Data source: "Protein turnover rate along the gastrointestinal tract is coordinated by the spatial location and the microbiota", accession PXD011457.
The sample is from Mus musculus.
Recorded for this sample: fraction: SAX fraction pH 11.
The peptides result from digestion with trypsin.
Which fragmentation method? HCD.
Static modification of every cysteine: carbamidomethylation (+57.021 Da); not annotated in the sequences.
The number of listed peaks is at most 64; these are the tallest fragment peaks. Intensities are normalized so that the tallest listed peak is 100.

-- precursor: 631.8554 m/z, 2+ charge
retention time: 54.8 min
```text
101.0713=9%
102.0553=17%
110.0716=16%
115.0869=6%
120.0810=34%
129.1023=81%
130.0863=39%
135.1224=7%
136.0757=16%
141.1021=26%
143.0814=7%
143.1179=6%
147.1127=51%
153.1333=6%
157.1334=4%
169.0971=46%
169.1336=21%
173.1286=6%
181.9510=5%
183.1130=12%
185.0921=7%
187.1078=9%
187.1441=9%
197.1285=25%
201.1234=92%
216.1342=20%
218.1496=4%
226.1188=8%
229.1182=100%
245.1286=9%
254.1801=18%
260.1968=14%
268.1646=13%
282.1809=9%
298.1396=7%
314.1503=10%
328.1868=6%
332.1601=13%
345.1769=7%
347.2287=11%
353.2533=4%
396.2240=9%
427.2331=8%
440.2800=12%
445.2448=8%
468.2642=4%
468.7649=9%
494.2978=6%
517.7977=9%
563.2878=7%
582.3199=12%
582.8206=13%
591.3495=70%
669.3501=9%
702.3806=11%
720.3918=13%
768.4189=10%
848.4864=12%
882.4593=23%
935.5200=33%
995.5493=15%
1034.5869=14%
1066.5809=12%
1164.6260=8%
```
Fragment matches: 229.1182 b2; 201.1234 a2; 129.1023 y1-18; 591.3495 y5; 147.1127 y1; 169.0971 internal VS-18; 130.0863 y1-17; 120.0810 imm. F; 935.5200 y8; 216.1342 internal SK; 102.0553 imm. E; 1034.5869 y9; 260.1968 y2; 720.3918 y6; 332.1601 internal PFS; 582.8206 y10^2 M+1; 848.4864 y7; 582.3199 y10^2; 702.3806 y6-18; 347.2287 y3; 314.1503 internal PFS-18; 187.1078 internal VS; 517.7977 y9^2; 245.1286 internal PF; 445.2448 internal PFSI; 345.1769 internal SKE; 328.1868 b3; 494.2978 y4; 468.2642 y8^2
Possible identities:
#1 VEVSKEPFSIK (prob. 0.99)
Modifications: none; Monoisotopic mass: 1261.6918 Da; Precursor error: +3.5 ppm; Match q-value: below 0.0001; Residues whose order the peaks leave open: none